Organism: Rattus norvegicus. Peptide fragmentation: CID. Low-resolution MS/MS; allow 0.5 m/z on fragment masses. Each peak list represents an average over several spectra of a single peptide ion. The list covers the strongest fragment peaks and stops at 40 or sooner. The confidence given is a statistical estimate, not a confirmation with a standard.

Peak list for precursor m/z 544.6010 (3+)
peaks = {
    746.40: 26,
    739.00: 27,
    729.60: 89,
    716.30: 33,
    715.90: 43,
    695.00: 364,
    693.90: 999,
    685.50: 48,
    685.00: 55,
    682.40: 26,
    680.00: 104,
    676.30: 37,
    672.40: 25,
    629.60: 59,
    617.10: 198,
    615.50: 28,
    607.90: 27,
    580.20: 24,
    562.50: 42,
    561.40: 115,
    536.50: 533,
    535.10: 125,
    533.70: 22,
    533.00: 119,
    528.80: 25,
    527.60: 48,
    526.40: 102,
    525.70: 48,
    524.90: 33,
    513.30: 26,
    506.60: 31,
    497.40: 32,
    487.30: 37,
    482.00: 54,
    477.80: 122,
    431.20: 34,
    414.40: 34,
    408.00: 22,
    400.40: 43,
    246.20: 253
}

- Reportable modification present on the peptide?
  No reportable modification.

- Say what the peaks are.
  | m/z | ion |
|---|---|
| 246.20 | y2 |
| 561.40 | y5 |
| 676.30 | y6 |
| 524.90 | y9^2+ |
| 617.10 | y11^2+ |
| 400.40 | b3 |
| 497.40 | b4 |
| 536.50 | b9^2+ |
| 629.60 | b11^2+ |
| 693.90 | b12^2+ |
| 729.60 | b13^2+ |
| 562.50 | y5 M+1 |

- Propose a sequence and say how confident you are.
    GWRPSSREDSVEAR (secure, 99%)

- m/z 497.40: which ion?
  You are looking at b4 at m/z 497.40, which corresponds to the first 4 residues (GWRP), charge 1+.

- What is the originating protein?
  Chromogranin-A (Chga, P10354), residues 408 to 421.